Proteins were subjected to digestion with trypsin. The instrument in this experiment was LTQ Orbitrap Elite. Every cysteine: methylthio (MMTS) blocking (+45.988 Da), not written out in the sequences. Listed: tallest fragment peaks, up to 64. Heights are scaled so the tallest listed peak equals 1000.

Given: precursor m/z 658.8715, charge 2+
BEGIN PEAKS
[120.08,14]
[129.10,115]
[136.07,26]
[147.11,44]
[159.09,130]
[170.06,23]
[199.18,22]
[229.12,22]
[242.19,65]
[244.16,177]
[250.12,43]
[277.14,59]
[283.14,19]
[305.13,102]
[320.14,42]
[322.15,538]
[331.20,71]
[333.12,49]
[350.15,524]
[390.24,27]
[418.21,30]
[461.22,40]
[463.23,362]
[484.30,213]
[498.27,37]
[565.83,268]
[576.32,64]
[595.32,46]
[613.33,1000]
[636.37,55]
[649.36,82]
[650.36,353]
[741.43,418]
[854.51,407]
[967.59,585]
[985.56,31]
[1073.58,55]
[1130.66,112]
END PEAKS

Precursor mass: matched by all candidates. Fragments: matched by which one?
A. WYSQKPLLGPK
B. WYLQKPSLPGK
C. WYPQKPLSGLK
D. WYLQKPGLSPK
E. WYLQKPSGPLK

D

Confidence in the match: confident, 99%
Annotation:
147.11 y(1)
244.16 y(2)
331.20 y(3)
854.51 y(8)
967.59 y(9)
484.30 y(9)++
1130.66 y(10)
565.83 y(10)++
350.15 b(2)
463.23 b(3)
1073.58 b(9)
129.10 y(1)-H2O
322.15 a(2)
650.36 prec-NH3++
136.07 imm. Y
159.09 imm. W